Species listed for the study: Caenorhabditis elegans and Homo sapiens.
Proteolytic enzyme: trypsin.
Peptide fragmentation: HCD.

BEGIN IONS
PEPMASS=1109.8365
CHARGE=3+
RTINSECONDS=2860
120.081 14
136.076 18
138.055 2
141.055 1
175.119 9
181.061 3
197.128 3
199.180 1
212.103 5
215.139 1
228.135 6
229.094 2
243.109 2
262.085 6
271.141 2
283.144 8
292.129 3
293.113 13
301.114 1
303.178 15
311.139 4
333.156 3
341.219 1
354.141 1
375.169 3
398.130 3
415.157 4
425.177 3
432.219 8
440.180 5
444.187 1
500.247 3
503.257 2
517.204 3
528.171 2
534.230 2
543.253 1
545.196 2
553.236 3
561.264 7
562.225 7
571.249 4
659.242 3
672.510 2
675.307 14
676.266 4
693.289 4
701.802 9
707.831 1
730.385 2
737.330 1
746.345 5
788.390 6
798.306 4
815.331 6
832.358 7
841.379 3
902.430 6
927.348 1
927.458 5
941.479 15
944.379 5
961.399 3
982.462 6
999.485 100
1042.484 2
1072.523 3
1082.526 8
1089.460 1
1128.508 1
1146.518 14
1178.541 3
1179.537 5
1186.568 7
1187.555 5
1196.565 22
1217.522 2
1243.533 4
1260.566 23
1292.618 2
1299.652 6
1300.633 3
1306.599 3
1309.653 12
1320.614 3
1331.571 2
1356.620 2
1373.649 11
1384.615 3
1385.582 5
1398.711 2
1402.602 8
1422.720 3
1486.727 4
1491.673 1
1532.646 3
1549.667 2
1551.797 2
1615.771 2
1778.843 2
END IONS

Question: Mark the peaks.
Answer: y1 = 175.119 | y2 = 303.178 | y3 = 432.219 | y4 = 561.264 | y5 = 675.307 | y6 = 788.390 | y7 = 902.430 | y8 = 999.485 | y8++ = 500.247 | y9 = 1146.518 | y10 = 1260.566 | y11 = 1373.649 | y12 = 1486.727 | y13 = 1615.771 | y14 = 1778.843 | b3 = 301.114 | b4 = 415.157 | b5 = 562.225 | b6 = 676.266 | b7 = 832.358 | b8 = 961.399 | b9 = 1089.460 | b10 = 1217.522 | b11 = 1331.571 | b12 = 1402.602 | b12++ = 701.802 | b13 = 1549.667 | y4-H2O = 543.253 | y8-NH3 = 982.462 | y9-CH4SO = 1082.526 | y9-H2O = 1128.508 | y10-CH4SO = 1196.565 | y10-NH3 = 1243.533 | y11-CH4SO = 1309.653 | y11-NH3 = 1356.620 | b4-NH3 = 398.130 | b5-NH3 = 545.196 | b6-NH3 = 659.242 | b7-NH3 = 815.331 | b8-NH3 = 944.379 | b12-NH3 = 1385.582 | b12-NH3++ = 693.289 | b13-NH3 = 1532.646 | a5 = 534.230 | int(PN) = 212.103 | int(LN) = 228.135 | int(NN) = 229.094 | int(QN) = 243.109 | int(NM(ox)) = 262.085 | int(NK(fo)) = 271.141 | int(FY-CO) = 283.144 | int(YE) = 293.113 | int(FY) = 311.139 | int(NAF) = 333.156 | int(ILN) = 341.219 | int(LNM(ox)) = 375.169 | int(FYE) = 440.180 | immonium F = 120.081 | immonium Y = 136.076

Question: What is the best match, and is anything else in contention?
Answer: ADNNFNK(fo)EQQNAFYEILNM(ox)PNLNEEQR (fairly confident, 90%)